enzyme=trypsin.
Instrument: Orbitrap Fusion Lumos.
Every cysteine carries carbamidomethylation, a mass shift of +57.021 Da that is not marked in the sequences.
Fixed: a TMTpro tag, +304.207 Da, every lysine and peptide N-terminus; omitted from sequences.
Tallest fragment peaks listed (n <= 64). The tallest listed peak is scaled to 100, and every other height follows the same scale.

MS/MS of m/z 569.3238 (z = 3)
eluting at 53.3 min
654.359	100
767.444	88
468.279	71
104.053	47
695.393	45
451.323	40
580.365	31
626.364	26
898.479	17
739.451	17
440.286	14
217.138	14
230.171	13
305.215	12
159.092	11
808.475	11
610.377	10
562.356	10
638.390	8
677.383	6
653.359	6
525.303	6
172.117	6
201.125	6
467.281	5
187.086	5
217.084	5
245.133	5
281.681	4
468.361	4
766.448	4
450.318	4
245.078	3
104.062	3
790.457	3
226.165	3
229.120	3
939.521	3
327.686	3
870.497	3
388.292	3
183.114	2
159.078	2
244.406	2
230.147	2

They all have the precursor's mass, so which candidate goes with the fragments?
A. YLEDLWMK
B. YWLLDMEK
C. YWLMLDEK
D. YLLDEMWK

C fits best. In terms of matched b and y ions, the counts are 3 for A, 7 for B, 10 for C and 3 for D.

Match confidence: confident, 99%
Peak assignments: 654.36 = b_2; 767.44 = b_3; 468.28 = b_1; 104.05 = imm. M; 695.39 = y_3; 451.32 = y_1; 580.37 = y_2; 626.36 = a_2; 898.48 = b_4; 739.45 = a_3; 440.29 = a_1; 217.14 = int. LM-28; 305.22 = whole tag; 159.09 = imm. W; 808.48 = y_4; 562.36 = y_2-18; 677.38 = y_3-18; 201.13 = int. LD-28; 217.08 = int. DE-28; 245.13 = int. LM; 281.68 = y_2-18^2; 245.08 = int. DE; 226.17 = y_1^2; 229.12 = int. LD; 939.52 = y_5